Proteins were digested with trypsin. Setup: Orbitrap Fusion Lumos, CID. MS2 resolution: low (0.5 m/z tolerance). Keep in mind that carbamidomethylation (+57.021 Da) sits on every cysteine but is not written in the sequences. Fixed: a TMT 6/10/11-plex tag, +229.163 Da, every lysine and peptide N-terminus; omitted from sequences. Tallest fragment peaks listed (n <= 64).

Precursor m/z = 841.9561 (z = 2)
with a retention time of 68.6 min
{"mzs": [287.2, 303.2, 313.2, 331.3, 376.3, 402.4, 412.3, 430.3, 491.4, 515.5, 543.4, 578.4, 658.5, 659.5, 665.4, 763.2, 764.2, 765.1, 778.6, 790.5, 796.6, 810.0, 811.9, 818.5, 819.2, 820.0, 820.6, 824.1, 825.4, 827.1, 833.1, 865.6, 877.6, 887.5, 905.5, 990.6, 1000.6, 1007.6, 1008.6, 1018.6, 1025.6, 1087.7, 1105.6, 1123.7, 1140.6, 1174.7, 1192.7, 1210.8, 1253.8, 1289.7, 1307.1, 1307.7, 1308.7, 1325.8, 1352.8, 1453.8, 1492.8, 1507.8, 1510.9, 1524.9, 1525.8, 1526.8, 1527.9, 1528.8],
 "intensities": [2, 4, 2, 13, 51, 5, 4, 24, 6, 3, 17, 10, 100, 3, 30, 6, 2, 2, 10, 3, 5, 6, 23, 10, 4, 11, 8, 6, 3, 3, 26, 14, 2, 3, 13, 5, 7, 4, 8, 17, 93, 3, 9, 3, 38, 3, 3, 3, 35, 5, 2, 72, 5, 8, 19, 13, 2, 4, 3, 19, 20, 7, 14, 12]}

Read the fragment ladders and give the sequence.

For precursor m/z 841.9561 and charge 2+: neutral mass 1681.898 Da.

y series, C-terminal residue first, counted from water plus a proton (19.018):
y1 376.3: +357.3 = K(+229.16)
y2 491.4: +115.1 = D
y3 578.4: +87.0 = S
y4 665.4: +87.0 = S
y5 778.6: +113.2 = L/I
y6 865.6: +87.0 = S
y7 1025.6: +160.0 = C(+57.02)
y8 1140.6: +115.0 = D
y9 1253.8: +113.2 = L/I
y10 1352.8: +99.0 = V
End of the y ladder to MH+: 330.1 = T with the terminal +229.16

b-ion series, N-terminus onward, starting at 1.007 (a proton):
b1 331.3: +330.3 = T with the terminal +229.16
b2 430.3: +99.0 = V
b3 543.4: +113.1 = L/I
b4 658.5: +115.1 = D
b5 818.5: +160.0 = C(+57.02)
b6 905.5: +87.0 = S
b7 1018.6: +113.1 = L/I
b8 1105.6: +87.0 = S
b9 1192.7: +87.1 = S
b10 1307.7: +115.0 = D
From the last b ion up to MH+ less water: 357.2 = K(+229.16)

The peptide assignment is TVIDCSISSDK, for which the calculated mass is 1681.896 Da. Note that the steps do not separate L from I.

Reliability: firm, 99%
Ion assignments: 658.5 = b4, 1025.6 = y7, 1307.7 = b10, 376.3 = y1, 1140.6 = y8, 1253.8 = y9, 665.4 = y4, 833.1 = p-18^2, 430.3 = b2, 1352.8 = y10, 1018.6 = b7, 543.4 = b3, 865.6 = y6, 905.5 = b6, 331.3 = b1, 578.4 = y3, 818.5 = b5, 778.6 = y5, 1105.6 = b8, 1008.6 = y7-17, 1000.6 = b7-18, 491.4 = y2, 990.6 = a7, 402.4 = a2, 1308.7 = b10 13C, 1289.7 = b10-18, 303.2 = a1, 1007.6 = y7-18, 412.3 = b2-18, 1174.7 = b9-18, 659.5 = b4 13C, 887.5 = b6-18, 1123.7 = y8-17, 515.5 = a3, 1192.7 = b9, 1087.7 = b8-18, 790.5 = a5, 877.6 = a6